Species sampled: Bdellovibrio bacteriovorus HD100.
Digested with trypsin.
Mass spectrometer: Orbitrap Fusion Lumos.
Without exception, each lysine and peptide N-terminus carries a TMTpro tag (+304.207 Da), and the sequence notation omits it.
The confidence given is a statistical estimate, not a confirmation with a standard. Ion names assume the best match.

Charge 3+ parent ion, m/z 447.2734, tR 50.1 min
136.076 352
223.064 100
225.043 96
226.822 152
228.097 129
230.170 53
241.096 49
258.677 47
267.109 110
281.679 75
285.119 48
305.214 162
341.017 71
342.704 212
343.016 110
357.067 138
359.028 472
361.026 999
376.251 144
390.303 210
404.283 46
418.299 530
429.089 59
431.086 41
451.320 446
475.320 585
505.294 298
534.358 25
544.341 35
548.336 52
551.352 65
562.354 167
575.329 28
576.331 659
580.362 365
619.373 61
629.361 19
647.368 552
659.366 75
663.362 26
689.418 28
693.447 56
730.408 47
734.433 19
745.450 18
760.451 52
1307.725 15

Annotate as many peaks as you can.
451.320,y1 +K
580.362,y2 +E
693.447,y3 +L
376.251,b1 +A
505.294,b2 +E
576.331,b3 +A
647.368,b4 +A
760.451,b5 +L
562.354,y2-H2O
281.679,y2-H2O^2
629.361,b4-H2O
548.336,a3
619.373,a4
305.214,whole tag

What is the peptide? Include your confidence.
- AEAALEK (99%)

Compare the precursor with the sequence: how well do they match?
The calculated m/z is 447.2741, so the error is -1.5 ppm.

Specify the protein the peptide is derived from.
RNA methyltransferase, TrmH family, group (Bd2995, Q6MIZ9), residues 106 to 112.